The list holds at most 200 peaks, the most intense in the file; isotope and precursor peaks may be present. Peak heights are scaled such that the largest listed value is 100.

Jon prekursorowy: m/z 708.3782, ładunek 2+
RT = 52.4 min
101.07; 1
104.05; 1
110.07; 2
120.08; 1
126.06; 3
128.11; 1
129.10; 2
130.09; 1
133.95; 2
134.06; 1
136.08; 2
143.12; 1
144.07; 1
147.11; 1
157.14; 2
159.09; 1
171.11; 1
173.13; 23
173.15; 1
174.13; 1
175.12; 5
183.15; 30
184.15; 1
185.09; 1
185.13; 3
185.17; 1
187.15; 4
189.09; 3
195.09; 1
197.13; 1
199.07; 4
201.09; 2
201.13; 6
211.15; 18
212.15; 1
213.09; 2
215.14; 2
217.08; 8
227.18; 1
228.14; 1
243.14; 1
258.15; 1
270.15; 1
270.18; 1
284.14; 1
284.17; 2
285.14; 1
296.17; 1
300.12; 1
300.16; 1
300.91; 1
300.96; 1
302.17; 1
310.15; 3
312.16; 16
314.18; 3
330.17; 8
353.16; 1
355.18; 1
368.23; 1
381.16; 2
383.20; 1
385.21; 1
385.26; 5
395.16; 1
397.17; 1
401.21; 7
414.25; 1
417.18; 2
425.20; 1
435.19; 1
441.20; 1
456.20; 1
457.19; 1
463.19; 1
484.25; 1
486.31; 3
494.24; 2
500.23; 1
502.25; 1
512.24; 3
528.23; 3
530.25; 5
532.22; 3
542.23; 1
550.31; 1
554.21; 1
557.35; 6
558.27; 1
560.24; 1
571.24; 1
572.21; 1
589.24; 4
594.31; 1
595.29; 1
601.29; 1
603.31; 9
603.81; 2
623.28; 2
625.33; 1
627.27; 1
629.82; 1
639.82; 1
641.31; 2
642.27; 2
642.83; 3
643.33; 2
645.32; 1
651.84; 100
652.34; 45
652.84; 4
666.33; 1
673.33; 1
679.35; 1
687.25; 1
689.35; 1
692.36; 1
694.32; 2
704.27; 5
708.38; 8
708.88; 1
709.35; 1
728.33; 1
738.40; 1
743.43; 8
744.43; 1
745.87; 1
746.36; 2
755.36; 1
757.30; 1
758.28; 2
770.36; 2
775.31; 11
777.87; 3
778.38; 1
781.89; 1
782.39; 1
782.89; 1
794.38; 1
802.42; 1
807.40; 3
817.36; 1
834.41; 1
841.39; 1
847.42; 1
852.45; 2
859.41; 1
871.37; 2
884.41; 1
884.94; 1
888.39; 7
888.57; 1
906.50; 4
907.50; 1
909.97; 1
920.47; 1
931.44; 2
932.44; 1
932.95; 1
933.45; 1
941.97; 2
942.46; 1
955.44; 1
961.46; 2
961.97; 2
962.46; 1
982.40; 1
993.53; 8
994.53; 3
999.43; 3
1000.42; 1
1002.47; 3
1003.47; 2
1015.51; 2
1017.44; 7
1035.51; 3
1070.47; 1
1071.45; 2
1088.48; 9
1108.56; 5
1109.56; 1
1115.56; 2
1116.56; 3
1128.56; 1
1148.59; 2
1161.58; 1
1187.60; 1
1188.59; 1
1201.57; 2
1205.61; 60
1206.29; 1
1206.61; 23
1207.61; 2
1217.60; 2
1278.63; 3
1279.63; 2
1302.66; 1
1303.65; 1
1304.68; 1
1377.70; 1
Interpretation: LPPDSYWATPLR
Chance of being right: 99%
Modifications: none
Precursor mass error: +12.2 ppm
Share of listed intensity explained: 54%
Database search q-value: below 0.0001
Measured neutral mass: 1414.742 Da
Residues whose order the peaks leave open: none
Explained peaks: 136.08 = imm(Y) | 159.09 = imm(W) | 175.12 = y1+ | 183.15 = a2+ | 184.15 = a2+ isotope | 185.09 = int PD-CO | 211.15 = b2+ | 212.15 = b2+ isotope | 213.09 = int PD | 270.15 = int ATP | 300.12 = int PDS | 368.23 = y3-NH3+ | 385.26 = y3+ | 397.17 = int PPDS | 463.19 = int PDSY | 486.31 = y4+ | 557.35 = y5+ | 560.24 = int PPDSY | 594.31 = y10-H2O++ | 603.31 = y10++ | 603.81 = y10++ isotope | 642.83 = y11-H2O++ | 643.33 = y11-H2O++ isotope | 651.84 = y11++ | 652.34 = y11++ isotope | 652.84 = y11++ 2nd isotope | 673.33 = b6+ | 743.43 = y6+ | 744.43 = y6+ isotope | 841.39 = b7-H2O+ | 859.41 = b7+ | 906.50 = y7+ | 907.50 = y7+ isotope | 993.53 = y8+ | 994.53 = y8+ isotope | 1108.56 = y9+ | 1109.56 = y9+ isotope | 1128.56 = b10+ | 1187.60 = y10-H2O+ | 1188.59 = y10-NH3+ | 1205.61 = y10+ | 1206.61 = y10+ isotope | 1302.66 = y11+
Looks chimeric with: SLGGGGMANVYLAHDEFLDR/3 at m/z 708.01, with 201.13 = b2+ | 258.15 = b3+ | 550.31 = y4+ | 679.35 = y5+ | 931.44 = y7+ | 1002.47 = y8+ | 1115.56 = y9+ | 1278.63 = y10+ | 1377.70 = y11+

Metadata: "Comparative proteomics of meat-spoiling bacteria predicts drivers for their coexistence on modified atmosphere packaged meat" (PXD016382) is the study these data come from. Recorded for this sample: material: bacterial cells; medium: meat simulation medium; time: exponential growth phase. The proteins underwent trypsin digestion. The fragmentation method was HCD, and the measurements were made on Q Exactive HF-X.